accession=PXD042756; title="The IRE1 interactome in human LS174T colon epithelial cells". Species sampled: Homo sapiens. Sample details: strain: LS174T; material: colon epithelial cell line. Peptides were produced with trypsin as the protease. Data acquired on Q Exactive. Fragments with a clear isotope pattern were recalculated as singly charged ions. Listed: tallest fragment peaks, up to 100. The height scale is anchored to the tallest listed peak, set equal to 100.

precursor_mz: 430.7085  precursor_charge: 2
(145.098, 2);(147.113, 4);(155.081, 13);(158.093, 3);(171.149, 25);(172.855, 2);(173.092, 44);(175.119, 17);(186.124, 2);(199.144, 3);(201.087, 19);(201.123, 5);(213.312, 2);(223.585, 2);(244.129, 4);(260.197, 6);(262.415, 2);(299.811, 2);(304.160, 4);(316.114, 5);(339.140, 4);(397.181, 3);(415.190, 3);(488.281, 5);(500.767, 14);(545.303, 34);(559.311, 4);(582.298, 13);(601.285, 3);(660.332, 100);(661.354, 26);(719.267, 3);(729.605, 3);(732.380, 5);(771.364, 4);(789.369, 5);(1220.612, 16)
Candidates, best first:
  AEDIQER: firm
Monoisotopic mass: 859.4036 Da; Source protein: Spectrin alpha chain, non-erythrocytic 1 (SPTAN1, Q13813); Residues the ladder does not order: I4-Q5
Annotated peaks:
- 175.119: y1 +R
- 304.160: y2 +E
- 545.303: y4 +IQ
- 660.332: y5 +D
- 789.369: y6 +E
- 201.087: b2 +AE
- 316.114: b3 +D
- 158.093: y1-NH3
- 415.190: y3-NH3
- 771.364: y6-H2O
- 173.092: a2